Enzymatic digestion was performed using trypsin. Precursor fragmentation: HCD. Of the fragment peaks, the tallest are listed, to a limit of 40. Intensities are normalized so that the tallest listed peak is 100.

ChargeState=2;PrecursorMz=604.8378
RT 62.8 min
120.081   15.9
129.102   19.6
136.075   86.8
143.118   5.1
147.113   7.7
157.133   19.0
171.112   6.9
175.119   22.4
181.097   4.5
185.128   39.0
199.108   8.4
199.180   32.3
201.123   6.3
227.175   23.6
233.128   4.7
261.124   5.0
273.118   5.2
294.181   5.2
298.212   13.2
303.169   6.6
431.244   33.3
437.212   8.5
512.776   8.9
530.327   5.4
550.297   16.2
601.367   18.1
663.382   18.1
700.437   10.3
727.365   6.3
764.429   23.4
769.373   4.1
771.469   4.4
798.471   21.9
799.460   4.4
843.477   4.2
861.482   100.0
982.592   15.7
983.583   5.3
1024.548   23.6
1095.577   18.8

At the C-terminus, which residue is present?
R (arginine).

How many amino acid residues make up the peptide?
A total of 10 residues.

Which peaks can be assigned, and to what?
y7 (861.482), Y immonium (136.075), b2 (185.128), y7^2+ (431.244), int. LL-CO (199.180), y8 (1024.548), int. LL (227.175), y6 (764.429), y1 (175.119), a2 (157.133), y9 (1095.577), y5 (663.382), y4 (550.297), F immonium (120.081), y8^2+ (512.776), y3 (437.212), int. PT (199.108), int. PT-CO (171.112), y2-NH3 (273.118), int. YP (261.124), int. YP-CO (233.128), int. PT-H2O (181.097), y7-H2O (843.477)

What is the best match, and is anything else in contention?
IAYPTLLFDR
Assignment confidence: near certain, 99%

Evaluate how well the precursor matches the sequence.
Error +0.8 ppm vs. calculated m/z 604.8373.

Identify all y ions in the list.
y1, y3, y4, y5, y6, y7, y8 and y9.

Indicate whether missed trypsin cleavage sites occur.
No site was missed.